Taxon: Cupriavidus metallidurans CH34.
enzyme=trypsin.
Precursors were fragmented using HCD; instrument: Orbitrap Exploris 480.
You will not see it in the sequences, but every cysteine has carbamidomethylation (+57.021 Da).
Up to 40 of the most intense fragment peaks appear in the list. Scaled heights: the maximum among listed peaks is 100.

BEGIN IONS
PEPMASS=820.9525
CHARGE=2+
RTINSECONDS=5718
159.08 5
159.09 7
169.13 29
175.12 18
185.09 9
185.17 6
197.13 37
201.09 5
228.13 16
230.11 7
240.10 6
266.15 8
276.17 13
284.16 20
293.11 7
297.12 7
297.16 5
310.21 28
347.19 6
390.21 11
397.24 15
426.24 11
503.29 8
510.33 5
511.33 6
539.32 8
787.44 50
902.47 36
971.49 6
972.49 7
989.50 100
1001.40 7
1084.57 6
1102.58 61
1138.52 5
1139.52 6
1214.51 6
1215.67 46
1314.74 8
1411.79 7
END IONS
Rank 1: AASPVLLSN(deam)GNLLSQR
Match confidence: confident
Molecular formula: C70H121N21O24 | Theoretical neutral mass: 1639.8893 Da | Mass error: +0.7 ppm | Matched intensity: 87% | Source protein: Aminopeptidase N (pepN, Q1LQ14) | Observed mass: 1639.890 Da
Peak identities: 175.12 y1 | 390.21 y3 | 503.29 y4 | 787.44 y7 | 902.47 y8 | 989.50 y9 | 1102.58 y10 | 1215.67 y11 | 1314.74 y12 | 1411.79 y13 | 230.11 b3 | 426.24 b5 | 539.32 b6 | 971.49 y9-H2O | 1084.57 y10-H2O | 511.33 a6 | 159.08 int AS | 169.13 int PV-CO | 185.09 int SP | 197.13 int PV | 228.13 int NL | 266.15 int SPV-H2O | 284.16 int SPV | 310.21 int PVL | 397.24 int SPVL | 510.33 int PVLLS | 972.49 y9-H2O isotope